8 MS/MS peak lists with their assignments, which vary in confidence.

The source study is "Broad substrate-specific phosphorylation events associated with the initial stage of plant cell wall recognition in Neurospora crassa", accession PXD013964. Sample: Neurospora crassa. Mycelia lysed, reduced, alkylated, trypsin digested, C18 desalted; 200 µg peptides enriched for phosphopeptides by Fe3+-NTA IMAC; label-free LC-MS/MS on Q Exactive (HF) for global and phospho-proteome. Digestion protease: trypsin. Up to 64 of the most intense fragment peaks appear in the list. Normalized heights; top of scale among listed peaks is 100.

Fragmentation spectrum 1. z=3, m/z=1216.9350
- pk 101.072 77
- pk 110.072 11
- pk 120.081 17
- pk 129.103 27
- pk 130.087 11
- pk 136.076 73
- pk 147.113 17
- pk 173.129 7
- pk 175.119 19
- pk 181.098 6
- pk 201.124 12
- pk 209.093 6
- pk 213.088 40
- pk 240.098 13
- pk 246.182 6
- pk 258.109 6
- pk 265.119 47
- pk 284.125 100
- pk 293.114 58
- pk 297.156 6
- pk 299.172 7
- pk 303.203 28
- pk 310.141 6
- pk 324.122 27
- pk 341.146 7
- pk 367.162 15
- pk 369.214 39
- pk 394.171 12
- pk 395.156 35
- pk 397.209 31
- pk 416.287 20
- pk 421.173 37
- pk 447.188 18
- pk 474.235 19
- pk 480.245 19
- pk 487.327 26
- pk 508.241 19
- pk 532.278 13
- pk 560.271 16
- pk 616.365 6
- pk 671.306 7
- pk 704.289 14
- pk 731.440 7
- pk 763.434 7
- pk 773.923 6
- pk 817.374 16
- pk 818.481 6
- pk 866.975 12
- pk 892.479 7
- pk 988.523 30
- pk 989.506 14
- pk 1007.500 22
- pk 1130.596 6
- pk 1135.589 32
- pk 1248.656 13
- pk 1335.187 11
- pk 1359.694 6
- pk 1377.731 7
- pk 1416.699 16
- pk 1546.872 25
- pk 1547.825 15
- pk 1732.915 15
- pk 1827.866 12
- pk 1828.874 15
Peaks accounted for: 284.125 is internal-PDA | 101.072 is immonium Q | 136.076 is immonium Y | 293.114 is b2 | 265.119 is a2 | 213.088 is internal-PD | 421.173 is b3 | 1135.589 is y10 | 397.209 is internal-PDAI | 303.203 is y3 | 129.103 is y1-H2O | 487.327 is y5 | 1546.872 is y14 | 1007.500 is y9 | 416.287 is y4 | 147.113 is y1 | 120.081 is immonium F | 560.271 is internal-PDAIY | 817.374 is b7 | 989.506 is y9-H2O | 704.289 is b6 | 240.098 is internal-EQ-H2O | 201.124 is internal-LS | 866.975 is y16++ | 130.087 is y1-NH3 | 763.434 is y7 | 173.129 is internal-LS-CO | 341.146 is internal-QPD | 299.172 is internal-GIQ | 892.479 is y8 | 616.365 is y6 | 1359.694 is y12-NH3 | 258.109 is internal-EQ | 246.182 is y2 | 773.923 is y14++ | 1130.596 is y22++
Peptide call: YEQPDAIYC[Carbamidomethyl]TFGGQTALSVGIQLKDEFEALGVK picked at isotope +1 (tentative, 50%); alternatively YEQPDAIYC[Carbamidomethyl]TFGGQ[Deamidated]TALSVGIQLKDEFEALGVK (doubtful, 25%); alternatively YEQPDAIYC[Carbamidomethyl]TFGGQTALSVGIQ[Deamidated]LKDEFEALGVK (doubtful, 25%)
The 1 Da shift has two readings: isotope or deamidation.
Observed mass: 3647.783 Da (M+1 peak)

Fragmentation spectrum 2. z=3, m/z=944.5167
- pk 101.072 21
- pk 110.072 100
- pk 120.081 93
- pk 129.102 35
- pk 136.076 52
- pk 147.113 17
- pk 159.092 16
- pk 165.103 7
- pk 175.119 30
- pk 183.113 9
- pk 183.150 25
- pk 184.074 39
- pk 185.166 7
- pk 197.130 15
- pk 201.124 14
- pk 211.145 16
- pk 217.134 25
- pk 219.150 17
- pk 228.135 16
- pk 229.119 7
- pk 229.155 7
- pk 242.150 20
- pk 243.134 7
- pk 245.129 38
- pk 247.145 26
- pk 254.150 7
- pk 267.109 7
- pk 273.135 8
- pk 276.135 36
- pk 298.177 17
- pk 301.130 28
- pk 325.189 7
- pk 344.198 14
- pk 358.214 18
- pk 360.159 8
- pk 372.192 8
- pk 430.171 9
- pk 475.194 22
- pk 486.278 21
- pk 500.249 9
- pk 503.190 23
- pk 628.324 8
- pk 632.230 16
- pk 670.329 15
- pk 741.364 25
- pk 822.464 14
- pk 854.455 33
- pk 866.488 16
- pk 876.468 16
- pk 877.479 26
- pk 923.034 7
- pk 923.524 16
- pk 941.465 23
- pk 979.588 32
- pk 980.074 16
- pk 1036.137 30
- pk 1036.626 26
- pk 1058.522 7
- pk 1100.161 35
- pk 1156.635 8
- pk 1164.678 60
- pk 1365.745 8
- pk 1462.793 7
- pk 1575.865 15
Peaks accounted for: 110.072 is immonium H | 120.081 is immonium F | 1164.678 is y20++ | 136.076 is immonium Y | 1100.161 is y19++ | 854.455 is y7 | 979.588 is y17++ | 175.119 is y1 | 1036.137 is y18++ | 301.130 is internal-YH | 183.150 is internal-PL-CO | 741.364 is y6 | 503.190 is b4 | 475.194 is a4 | 101.072 is immonium Q | 242.150 is internal-QL | 298.177 is internal-PLS | 211.145 is internal-PL | 866.488 is y15++ | 632.230 is b5 | 1575.865 is y14 | 670.329 is y5 | 201.124 is internal-LS | 430.171 is internal-YHE | 183.113 is internal-LS-H2O | 628.324 is b10++ | 273.135 is internal-YH-CO | 1365.745 is y12 | 267.109 is internal-HE | 923.034 is y16++
Peptide call: SDYHEQLILRPLPLSTLLASFNFR picked at isotope +1 (confident, 99%)
Modifications: none
Observed mass: 2830.528 Da (M+1 peak)
Residues the ladder does not order: S1-H4, P11-L12, P13-L17, S20-F23

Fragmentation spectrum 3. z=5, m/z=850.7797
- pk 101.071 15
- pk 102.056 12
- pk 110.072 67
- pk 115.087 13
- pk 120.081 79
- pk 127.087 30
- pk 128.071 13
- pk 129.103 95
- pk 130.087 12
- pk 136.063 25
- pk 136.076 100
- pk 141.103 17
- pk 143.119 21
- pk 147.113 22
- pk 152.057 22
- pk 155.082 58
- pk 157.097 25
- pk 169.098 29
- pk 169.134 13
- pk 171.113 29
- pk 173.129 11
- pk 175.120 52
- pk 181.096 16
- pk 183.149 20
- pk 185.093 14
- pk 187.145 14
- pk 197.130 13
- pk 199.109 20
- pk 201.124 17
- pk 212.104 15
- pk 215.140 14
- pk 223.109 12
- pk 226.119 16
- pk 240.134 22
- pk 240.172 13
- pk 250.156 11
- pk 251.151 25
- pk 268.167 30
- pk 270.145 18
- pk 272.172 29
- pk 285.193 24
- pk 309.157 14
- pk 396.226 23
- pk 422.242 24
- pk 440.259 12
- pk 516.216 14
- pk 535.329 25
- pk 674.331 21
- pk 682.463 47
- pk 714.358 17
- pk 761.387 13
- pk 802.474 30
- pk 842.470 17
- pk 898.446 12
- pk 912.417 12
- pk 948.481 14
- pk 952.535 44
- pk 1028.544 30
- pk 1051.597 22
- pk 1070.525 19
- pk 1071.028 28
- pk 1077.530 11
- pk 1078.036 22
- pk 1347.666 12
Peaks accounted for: 136.076 is immonium Y | 129.103 is a2 | 110.072 is immonium H | 175.120 is y1 | 1071.028 is y19++ 13C | 157.097 is b2 | 674.331 is y12++ | 1070.525 is y19++ | 270.145 is internal-PTA | 226.119 is b3-H2O | 101.071 is immonium Q | 516.216 is internal-PTAMD | 761.387 is y7 | 898.446 is y8 | 102.056 is immonium E | 1347.666 is y12
Peptide call: GVSYS[Phospho]PTSLGEDAYSPTAMDPIASHWTPSHQHSNSLGQR picked at isotope +1 (doubtful, 15%); alternatively GVSYSPTSLGEDAYS[Phospho]PTAMDPIASHWTPSHQHSNSLGQR picked at isotope +1 (doubtful, 10%); alternatively GVSYSPTSLGEDAY[Phospho]SPTAMDPIASHWTPSHQHSNSLGQR picked at isotope +1 (doubtful, 10%); alternatively GVSY[Phospho]SPTSLGEDAYSPTAMDPIASHWTPSHQHSNSLGQR picked at isotope +1 (doubtful, 5%); alternatively another sequence or form (tentative, 60%)
Too few site-determining ions to place the modification firmly.
Observed mass: 4248.862 Da (M+1 peak)

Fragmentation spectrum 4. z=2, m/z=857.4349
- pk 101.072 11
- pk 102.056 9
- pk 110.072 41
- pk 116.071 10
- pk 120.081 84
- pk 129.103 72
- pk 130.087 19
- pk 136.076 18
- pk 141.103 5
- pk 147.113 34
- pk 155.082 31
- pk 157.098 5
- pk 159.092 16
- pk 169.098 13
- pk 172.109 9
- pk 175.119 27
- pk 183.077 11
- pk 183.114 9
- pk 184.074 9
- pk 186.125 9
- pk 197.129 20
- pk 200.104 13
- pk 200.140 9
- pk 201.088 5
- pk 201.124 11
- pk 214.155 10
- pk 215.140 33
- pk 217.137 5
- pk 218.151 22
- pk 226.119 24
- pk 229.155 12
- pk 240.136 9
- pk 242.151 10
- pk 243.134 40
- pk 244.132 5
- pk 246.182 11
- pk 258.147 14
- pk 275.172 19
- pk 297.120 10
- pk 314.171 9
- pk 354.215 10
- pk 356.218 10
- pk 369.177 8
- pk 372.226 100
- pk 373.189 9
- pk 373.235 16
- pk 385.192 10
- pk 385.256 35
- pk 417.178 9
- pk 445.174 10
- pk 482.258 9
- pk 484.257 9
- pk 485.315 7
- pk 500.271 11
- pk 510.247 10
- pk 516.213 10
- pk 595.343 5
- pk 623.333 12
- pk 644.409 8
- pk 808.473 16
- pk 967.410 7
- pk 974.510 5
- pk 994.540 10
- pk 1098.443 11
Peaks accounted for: 372.226 is y4 | 120.081 is immonium F | 129.103 is y1-H2O | 110.072 is immonium H | 147.113 is y1 | 155.082 is internal-PG | 226.119 is internal-PGA | 218.151 is y2 | 275.172 is y3 | 130.087 is y1-NH3 | 159.092 is immonium W | 258.147 is y3-NH3 | 200.104 is b2 | 201.124 is y2-NH3 | 183.077 is b2-NH3 | 1098.443 is b10-NH3 | 101.072 is a1 | 297.120 is b3-H2O | 994.540 is y10 | 516.213 is b5-NH3 | 445.174 is b4-NH3 | 354.215 is y4-H2O | 200.140 is y2-H2O | 172.109 is a2 | 967.410 is b9-NH3 | 485.315 is y5
Peptide call: QADFAWHAGMLLPGAK picked at isotope +1 (fairly confident, 90%)
Modifications: none
Observed mass: 1712.855 Da (M+1 peak)
Residues the ladder does not order: Q1-A2, D3-W6, H7-L11

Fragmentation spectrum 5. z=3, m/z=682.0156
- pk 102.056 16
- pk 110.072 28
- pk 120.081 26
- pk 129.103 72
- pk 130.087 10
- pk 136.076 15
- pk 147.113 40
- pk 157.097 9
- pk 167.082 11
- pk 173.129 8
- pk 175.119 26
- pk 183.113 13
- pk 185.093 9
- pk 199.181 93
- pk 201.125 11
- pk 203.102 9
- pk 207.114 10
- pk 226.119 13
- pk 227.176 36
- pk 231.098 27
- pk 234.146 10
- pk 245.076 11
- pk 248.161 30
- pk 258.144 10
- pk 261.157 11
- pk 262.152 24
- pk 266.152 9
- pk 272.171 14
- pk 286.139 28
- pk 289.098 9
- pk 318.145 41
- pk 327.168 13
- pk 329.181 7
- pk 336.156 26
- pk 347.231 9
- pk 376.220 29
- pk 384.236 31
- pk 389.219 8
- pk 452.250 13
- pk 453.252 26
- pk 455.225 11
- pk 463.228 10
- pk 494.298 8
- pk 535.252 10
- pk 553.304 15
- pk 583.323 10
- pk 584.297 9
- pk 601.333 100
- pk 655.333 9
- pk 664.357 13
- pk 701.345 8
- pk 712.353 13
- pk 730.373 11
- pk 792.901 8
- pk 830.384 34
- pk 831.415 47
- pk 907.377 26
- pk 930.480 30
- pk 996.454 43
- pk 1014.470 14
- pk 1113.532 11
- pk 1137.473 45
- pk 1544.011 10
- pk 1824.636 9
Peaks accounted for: 601.333 is y5 | 129.103 is y1-H2O | 831.415 is y7 | 996.454 is b9-H2O | 147.113 is y1 | 830.384 is b7 | 930.480 is y8 | 376.220 is y3 | 102.056 is immonium E | 1014.470 is b9 | 327.168 is internal-PQT | 712.353 is y6-H2O | 455.225 is b8-H2O++ | 1113.532 is b10 | 730.373 is y6 | 258.144 is y2-NH3 | 130.087 is y1-NH3 | 583.323 is y5-H2O | 584.297 is y5-NH3 | 701.345 is b6
Peptide call: KLNETDEPSVVTEPQTQK picked at isotope +1 (confident, 99%)
Modifications: none
Observed mass: 2043.025 Da (M+1 peak)
Residues the ladder does not order: K1-D6, P8-S9, P14-Q15, T16-Q17

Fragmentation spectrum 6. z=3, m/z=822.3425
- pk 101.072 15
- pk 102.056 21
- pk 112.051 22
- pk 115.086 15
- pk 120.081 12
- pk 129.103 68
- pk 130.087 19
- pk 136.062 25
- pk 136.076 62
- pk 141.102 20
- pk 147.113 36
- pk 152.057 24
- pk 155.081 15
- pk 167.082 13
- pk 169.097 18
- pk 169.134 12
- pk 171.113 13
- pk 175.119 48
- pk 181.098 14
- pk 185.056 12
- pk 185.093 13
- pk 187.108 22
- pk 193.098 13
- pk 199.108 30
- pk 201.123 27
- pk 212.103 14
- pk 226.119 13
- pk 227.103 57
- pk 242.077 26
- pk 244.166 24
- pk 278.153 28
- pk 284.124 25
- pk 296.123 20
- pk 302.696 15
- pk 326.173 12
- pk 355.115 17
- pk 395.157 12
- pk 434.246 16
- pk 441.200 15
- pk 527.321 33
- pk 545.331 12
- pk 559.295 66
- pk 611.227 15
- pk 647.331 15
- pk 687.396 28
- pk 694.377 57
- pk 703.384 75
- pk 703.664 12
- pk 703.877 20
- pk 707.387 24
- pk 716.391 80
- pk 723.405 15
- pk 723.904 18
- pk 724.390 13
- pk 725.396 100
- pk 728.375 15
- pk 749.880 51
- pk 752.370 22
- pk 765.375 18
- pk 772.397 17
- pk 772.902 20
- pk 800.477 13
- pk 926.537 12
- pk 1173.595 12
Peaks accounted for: 559.295 is y5 | 749.880 is y13++ | 175.119 is y1 | 687.396 is y6 | 102.056 is a1 | 101.072 is immonium Q | 800.477 is y7 | 1173.595 is y10
Peptide call: EEPES[Phospho]EGEPEVDEELKGAQQR (leaning, 80%); alternatively another sequence or form (doubtful, 20%)
Observed mass: 2464.006 Da

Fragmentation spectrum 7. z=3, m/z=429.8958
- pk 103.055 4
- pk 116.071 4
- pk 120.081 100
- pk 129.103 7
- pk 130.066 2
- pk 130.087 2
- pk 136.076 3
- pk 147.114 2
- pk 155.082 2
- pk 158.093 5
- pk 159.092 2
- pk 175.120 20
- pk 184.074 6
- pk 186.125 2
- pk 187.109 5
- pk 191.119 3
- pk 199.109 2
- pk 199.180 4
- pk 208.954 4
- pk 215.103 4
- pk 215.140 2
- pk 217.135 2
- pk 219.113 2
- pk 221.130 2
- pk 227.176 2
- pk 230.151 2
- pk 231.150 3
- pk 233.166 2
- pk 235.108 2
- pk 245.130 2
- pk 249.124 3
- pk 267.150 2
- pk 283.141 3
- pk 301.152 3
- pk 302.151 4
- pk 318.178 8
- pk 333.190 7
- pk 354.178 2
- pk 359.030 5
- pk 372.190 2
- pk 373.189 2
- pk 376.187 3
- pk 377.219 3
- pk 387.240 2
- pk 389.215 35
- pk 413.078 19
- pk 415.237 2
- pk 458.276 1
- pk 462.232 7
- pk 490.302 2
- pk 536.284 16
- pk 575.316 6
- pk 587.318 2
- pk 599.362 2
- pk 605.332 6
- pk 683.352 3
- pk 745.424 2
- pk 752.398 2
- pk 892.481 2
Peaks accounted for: 120.081 is immonium F | 389.215 is y3 | 175.120 is y1 | 536.284 is y4 | 318.178 is y2 | 605.332 is b5 | 187.109 is internal-AE[Methyl]-CO | 158.093 is y1-NH3 | 215.103 is internal-AE[Methyl] | 683.352 is y5 | 191.119 is internal-FA-CO | 377.219 is b3 | 249.124 is internal-TF | 301.152 is y2-NH3 | 376.187 is internal-FLD | 221.130 is internal-TF-CO | 752.398 is b6 | 587.318 is b5-H2O | 490.302 is b4 | 372.190 is y3-NH3 | 219.113 is internal-FA | 230.151 is b2
Peptide call: KTFLDFFAE[Methyl]R (fairly confident, 90%)
Modifications: methylation on E9
Observed mass: 1286.666 Da
Residues the ladder does not order: K1-T2

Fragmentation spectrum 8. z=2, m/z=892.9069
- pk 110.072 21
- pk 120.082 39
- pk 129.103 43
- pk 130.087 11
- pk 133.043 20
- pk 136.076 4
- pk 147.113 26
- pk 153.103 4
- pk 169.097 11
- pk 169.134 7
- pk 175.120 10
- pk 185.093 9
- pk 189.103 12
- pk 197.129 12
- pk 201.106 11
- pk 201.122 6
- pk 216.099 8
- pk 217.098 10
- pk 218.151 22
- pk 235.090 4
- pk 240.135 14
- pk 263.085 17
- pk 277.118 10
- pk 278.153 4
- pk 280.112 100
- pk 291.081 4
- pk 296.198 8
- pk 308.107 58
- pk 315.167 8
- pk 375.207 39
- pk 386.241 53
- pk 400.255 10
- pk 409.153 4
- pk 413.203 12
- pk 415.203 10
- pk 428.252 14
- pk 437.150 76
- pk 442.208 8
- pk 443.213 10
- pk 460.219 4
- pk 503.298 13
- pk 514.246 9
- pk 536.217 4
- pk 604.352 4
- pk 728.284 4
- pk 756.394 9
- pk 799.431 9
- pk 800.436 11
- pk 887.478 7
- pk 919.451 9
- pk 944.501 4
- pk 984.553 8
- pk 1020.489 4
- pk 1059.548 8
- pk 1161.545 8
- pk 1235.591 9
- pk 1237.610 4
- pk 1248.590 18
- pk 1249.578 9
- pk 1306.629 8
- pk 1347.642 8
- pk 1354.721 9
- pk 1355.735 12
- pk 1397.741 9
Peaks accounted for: 280.112 is a2 | 437.150 is b3 | 308.107 is b2 | 129.103 is y1-H2O | 120.082 is immonium F | 375.207 is y3 | 147.113 is y1 | 133.043 is a1 | 1248.590 is y11 | 503.298 is y4 | 130.087 is y1-NH3 | 277.118 is internal-FE | 1161.545 is y10 | 442.208 is internal-GPWT | 1347.642 is y12 | 887.478 is y7 | 944.501 is y8 | 536.217 is b4 | 604.352 is y5 | 409.153 is a3 | 278.153 is y2
Peptide call: C[Carbamidomethyl]FEVSGC[Carbamidomethyl]GPWTKPMK picked at isotope +1 (confident, 99%)
Modifications: carbamidomethylation on C1 and carbamidomethylation on C7
Observed mass: 1783.799 Da (M+1 peak)
Residues the ladder does not order: C1-F2, G6-C7, P9-W10